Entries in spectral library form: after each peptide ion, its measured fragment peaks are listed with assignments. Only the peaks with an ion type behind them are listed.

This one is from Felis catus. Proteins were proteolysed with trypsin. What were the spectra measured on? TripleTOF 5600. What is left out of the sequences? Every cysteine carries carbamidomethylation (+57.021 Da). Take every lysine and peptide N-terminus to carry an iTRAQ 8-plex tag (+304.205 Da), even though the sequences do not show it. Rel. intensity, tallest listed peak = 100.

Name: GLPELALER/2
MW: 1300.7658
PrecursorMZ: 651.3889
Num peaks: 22
158.093 2 y1-NH3
175.120 20 y1
287.136 3 y2-NH3
304.162 2 y2
305.212 6 intact tag
340.188 7 internal-LPE
362.234 27 b1
400.221 3 y3-NH3
417.246 2 y3
447.325 13 a2
475.315 19 b2
488.290 2 y4
601.364 13 y5
701.408 10 b4
730.407 2 y6
810.445 3 y7-NH3
814.508 3 b5
827.455 37 y7
885.543 9 b6
940.542 6 y8
998.607 10 b7
1301.771 100 prec
Confidence: confident, 99%

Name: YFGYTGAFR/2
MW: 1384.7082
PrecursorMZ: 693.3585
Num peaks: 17
136.076 14 imm(Y)
158.092 9 y1-NH3
175.119 38 y1
305.163 9 y2-NH3
440.274 9 a1
450.241 6 y4
468.281 18 b1
534.270 5 y5-NH3
551.295 6 y5
615.339 5 b2
672.372 5 b3
771.382 13 y7
901.426 5 y8-NH3
918.453 45 y8
993.480 4 b6
1064.533 9 b7
1385.711 100 prec
Confidence: confident, 99%